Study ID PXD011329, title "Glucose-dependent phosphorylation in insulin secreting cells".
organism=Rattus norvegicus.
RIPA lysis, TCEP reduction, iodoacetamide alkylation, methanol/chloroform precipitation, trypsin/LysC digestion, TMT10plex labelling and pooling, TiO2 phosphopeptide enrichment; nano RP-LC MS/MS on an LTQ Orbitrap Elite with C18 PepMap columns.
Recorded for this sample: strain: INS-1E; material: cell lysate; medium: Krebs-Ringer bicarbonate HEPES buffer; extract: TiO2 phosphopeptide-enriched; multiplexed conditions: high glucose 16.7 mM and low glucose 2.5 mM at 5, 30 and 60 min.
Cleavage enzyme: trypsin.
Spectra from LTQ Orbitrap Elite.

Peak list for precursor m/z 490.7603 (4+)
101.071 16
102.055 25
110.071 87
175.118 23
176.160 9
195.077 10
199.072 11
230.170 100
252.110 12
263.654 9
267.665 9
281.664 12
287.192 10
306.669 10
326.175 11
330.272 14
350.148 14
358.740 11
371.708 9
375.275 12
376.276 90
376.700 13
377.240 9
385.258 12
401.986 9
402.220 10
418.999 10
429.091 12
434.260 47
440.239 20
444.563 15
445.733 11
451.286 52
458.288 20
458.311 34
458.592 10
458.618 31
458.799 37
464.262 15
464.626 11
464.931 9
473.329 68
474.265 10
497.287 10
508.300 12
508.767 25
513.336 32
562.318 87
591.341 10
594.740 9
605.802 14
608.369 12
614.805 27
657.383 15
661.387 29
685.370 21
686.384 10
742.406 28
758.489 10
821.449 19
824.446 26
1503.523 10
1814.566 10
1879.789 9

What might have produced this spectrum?
(+229.16)-GFQVAPDHHNDHK(+229.16)
Assignment confidence: confident, 99%
Other contenders: none found

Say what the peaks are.
m/z 101.071: imm(Q)
m/z 110.071: imm(H)
m/z 230.170: whole tag
m/z 287.192: b1+
m/z 350.148: internal PDH
m/z 371.708: y4++
m/z 376.276: y1+
m/z 434.260: b2+
m/z 440.239: y5++
m/z 508.767: y6++
m/z 513.336: y2+
m/z 562.318: b3+
m/z 605.802: y8-H2O++
m/z 614.805: y8++
m/z 661.387: b4+
m/z 742.406: y4+

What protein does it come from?
Cytoplasmic aconitate hydratase (Aco1, Q63270), residues 401 to 413.

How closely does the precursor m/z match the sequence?
m/z calculated: 490.7602. Resulting error: +0.2 ppm.